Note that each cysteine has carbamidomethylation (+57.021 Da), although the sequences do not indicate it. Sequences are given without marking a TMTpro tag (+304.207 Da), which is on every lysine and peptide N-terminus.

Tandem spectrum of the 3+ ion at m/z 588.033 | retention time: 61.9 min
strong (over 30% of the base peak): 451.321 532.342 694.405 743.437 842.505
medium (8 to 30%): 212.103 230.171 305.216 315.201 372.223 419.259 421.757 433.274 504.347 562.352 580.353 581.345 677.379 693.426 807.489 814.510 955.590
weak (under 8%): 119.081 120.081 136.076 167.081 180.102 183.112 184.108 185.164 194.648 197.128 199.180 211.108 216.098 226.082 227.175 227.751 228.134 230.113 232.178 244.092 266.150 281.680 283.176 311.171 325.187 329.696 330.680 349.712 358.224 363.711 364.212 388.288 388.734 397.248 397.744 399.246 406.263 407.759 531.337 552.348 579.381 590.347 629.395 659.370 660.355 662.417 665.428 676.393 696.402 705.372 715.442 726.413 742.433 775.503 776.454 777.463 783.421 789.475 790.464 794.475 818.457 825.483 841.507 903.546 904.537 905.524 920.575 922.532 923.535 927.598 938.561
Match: NLPNVIINEK (90%)
PTMs: only the fixed ones; Calculated monoisotopic mass: 1761.0646 Da; Bond coverage: 8 of 9; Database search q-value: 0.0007; Observed mass: 1761.077 Da
Fragment annotation:
b4+	743.437
b2+	532.342
b5+	842.505
y3+	694.405
y1+	451.321
PN internal	212.103
b1+	419.259
y4+	807.489
a5+	814.510
a2+	504.347
y3-NH3+	677.379
tag ion	305.216
b6+	955.590
y2-H2O+	562.352
a4+	715.442
y4-NH3+	790.464
II-CO internal	199.180
b4-NH3+	726.413
PNV internal	311.171
y5+	920.575
IN internal	228.134
PN-CO internal	184.108
LPN internal	325.187
NE internal	244.092
y3-H2O+	676.393
II internal	227.175
y2-H2O++	281.680
NE-CO internal	216.098
b5-NH3+	825.483
NE-H2O internal	226.082
a6+	927.598
y5-NH3+	903.546
b6-NH3+	938.561
y4-H2O+	789.475
b3+	629.395

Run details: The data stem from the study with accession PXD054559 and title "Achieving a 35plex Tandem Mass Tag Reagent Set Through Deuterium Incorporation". organism=Homo sapiens. Conditions of this sample: material: cells. Enzymatic digestion was performed using trypsin. Fragmentation was done with HCD.